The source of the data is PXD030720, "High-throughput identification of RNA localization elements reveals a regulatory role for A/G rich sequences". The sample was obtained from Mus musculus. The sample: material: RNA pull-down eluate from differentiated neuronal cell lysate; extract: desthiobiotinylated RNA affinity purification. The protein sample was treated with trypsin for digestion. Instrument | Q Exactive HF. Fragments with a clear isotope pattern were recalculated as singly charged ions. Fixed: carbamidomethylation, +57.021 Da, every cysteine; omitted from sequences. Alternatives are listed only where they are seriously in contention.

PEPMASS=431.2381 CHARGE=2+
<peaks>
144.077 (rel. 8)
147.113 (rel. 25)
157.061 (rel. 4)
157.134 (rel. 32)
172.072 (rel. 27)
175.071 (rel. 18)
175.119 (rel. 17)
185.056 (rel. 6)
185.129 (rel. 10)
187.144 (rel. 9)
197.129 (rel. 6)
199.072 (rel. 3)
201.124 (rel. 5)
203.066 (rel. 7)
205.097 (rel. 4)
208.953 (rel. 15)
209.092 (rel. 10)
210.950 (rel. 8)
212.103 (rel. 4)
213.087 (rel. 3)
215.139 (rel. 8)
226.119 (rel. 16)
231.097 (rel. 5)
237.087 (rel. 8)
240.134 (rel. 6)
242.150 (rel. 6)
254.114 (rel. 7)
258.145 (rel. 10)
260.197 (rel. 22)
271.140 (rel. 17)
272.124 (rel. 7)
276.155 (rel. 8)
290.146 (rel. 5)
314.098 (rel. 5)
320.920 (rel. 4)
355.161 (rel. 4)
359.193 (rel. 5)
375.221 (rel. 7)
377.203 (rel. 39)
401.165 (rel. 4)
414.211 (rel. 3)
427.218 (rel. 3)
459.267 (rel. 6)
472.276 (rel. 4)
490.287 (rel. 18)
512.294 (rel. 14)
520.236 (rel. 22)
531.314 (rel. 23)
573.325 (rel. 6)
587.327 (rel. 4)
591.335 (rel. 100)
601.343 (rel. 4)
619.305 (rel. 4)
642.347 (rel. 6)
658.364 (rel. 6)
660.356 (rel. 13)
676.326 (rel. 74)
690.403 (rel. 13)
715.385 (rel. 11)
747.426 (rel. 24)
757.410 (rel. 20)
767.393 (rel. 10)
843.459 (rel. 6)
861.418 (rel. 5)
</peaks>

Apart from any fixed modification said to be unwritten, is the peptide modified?
No modification to report.

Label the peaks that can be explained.
* 147.11 = y1
* 276.16 = y2
* 377.20 = y3
* 490.29 = y4
* 591.34 = y5
* 690.40 = y6
* 747.43 = y7
* 172.07 = b2
* 271.14 = b3
* 258.15 = y2-H2O
* 359.19 = y3-H2O
* 472.28 = y4-H2O
* 573.33 = y5-H2O
* 254.11 = b3-NH3
* 355.16 = b4-NH3
* 144.08 = a2

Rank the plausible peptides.
NGVTLTEK
How sure: 99%

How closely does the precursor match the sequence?
Calculation gives m/z 431.2374, hence an error of +1.5 ppm.

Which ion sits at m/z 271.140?
m/z 271.140: b3, the first 3 residues (NGV), charge 1+.

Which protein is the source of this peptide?
Secretogranin-1 (Chgb, P16014), residues 553 to 560.